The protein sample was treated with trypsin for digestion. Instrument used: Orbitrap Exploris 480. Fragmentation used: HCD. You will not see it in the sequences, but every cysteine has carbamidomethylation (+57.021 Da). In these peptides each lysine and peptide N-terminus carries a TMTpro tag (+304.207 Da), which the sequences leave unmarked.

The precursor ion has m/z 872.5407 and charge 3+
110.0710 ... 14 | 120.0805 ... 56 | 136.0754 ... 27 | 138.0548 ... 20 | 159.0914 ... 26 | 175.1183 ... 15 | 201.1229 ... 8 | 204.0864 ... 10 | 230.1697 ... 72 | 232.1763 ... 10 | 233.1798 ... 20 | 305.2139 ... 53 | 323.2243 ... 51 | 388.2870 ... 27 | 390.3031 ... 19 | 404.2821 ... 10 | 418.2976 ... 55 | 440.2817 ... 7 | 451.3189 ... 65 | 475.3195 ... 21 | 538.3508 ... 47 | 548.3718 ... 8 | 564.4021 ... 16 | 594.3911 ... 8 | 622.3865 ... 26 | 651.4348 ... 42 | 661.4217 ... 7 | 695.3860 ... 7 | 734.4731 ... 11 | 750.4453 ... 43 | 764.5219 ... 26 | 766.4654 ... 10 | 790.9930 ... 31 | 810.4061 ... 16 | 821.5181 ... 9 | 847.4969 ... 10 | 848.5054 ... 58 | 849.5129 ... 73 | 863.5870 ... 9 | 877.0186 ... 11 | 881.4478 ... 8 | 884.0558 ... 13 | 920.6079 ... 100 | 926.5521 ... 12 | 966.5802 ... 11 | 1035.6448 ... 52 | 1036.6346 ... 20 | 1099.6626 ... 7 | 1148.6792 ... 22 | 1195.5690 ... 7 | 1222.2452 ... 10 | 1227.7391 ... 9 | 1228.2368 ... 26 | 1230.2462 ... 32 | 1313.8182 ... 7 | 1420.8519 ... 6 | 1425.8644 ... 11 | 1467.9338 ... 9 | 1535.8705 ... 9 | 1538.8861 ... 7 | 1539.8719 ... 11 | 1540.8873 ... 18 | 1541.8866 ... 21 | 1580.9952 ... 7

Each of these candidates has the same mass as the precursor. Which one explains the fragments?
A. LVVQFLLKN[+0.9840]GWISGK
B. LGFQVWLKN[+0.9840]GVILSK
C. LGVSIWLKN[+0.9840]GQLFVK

The answer is B.

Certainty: very strong
Peak assignments: 120.0805 [imm F], 159.0914 [imm W], 201.1229 [internal LS], 305.2139 [tag ion], 390.3031 [a1], 418.2976 [b1], 451.3189 [y1], 475.3195 [b2], 538.3508 [y2], 594.3911 [a3], 622.3865 [b3], 651.4348 [y3], 661.4217 [internal LKN[+0.9840]], 734.4731 [y8++], 750.4453 [b4], 764.5219 [y4], 790.9930 [b8++], 821.5181 [a5], 847.4969 [internal WLKN[+0.9840]], 848.5054 [b9++], 849.5129 [b5], 863.5870 [y5], 877.0186 [b10++], 884.0558 [y10++], 920.6079 [y6], 926.5521 [b11++], 1035.6448 [y7], 1099.6626 [y14++], 1148.6792 [b7], 1467.9338 [y8]